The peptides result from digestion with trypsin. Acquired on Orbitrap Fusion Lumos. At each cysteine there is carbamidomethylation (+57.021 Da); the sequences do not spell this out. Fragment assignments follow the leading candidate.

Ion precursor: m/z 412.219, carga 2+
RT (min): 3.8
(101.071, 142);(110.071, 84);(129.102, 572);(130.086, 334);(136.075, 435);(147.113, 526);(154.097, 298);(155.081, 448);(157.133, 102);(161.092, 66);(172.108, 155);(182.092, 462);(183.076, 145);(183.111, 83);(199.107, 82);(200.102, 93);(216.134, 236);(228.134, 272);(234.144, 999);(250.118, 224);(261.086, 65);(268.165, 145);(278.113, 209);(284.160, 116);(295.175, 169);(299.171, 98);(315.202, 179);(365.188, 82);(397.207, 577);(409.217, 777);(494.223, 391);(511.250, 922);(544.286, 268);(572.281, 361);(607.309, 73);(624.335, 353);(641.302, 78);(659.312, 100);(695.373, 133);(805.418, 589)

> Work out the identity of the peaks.
a1 (101.071); y1-H2O (129.102); y1-NH3 (130.086); imm(Y) (136.075); y1 (147.113); a2 (172.108); b2-H2O (182.092); b2-NH3 (183.076); b2 (200.102); y2-H2O (216.134); int IN (228.134); y2 (234.144); int NY-CO (250.118); int NY (278.113); b3-H2O (295.175); int AIN (299.171); y3 (397.207); b4-H2O (409.217); y4-NH3 (494.223); y4 (511.250); b5-H2O (572.281); y5-NH3 (607.309); y5 (624.335); b6-H2O (659.312); y6 (695.373)

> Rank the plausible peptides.
QAINYSK [confident]